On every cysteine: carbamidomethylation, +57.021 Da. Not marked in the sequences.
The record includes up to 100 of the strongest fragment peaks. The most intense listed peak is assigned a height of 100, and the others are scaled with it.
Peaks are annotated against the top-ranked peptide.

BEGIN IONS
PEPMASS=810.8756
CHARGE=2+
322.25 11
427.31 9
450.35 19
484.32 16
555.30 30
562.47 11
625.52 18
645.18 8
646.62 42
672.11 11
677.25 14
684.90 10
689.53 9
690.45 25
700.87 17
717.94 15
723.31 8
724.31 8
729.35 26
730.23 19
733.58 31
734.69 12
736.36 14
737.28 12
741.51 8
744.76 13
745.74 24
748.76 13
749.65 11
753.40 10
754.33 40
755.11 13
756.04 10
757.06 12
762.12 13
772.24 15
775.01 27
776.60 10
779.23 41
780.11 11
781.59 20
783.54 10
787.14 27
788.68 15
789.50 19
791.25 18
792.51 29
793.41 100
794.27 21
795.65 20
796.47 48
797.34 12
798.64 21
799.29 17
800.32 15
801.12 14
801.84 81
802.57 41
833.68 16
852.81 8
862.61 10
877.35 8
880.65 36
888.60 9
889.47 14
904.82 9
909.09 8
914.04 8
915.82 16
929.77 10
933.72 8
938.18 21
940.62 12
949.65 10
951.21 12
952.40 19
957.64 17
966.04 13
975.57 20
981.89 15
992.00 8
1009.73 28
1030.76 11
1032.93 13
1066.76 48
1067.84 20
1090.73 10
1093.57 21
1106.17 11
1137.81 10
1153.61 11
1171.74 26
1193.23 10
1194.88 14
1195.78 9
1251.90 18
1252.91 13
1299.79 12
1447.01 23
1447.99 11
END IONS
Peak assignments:
427.31 b4+
450.35 y3+
484.32 b5+
646.62 y5+
733.58 y6+
734.69 y6+ iso1
741.51 b8+
754.33 y14++
801.84 precursor-H2O++
862.61 y7-H2O+
880.65 y7+
888.60 b9+
957.64 b10-H2O+
975.57 b10+
1009.73 y8+
1066.76 y9+
1067.84 y9+ iso1
1137.81 y10+
1171.74 b12+
1194.88 y11+
1195.78 y11+ iso1
1251.90 y12+
1252.91 y12+ iso1
1299.79 b13+
Call: [Acetyl]-AQQGGAGEM[Oxidation]SPVQFR
How sure: 0.99
Elemental formula: C67H105N21O24S
Theoretical neutral mass: 1619.7362 Da
Share of listed intensity explained: 30%
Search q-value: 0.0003
Precursor neutral mass: 1619.737 Da
Stretches of unproven order: P11-V12, F14-R15

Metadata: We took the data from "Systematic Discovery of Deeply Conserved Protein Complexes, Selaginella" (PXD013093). Material from Selaginella moellendorffii was analysed. The sample: run type: fraction series; material: green tissue; extract: native protein extract, size exclusion chromatography; fraction: SEC fraction 30. The digesting enzyme was trypsin. Source instrument: Orbitrap Fusion Lumos. Fragment m/z values are accurate only to about 0.5.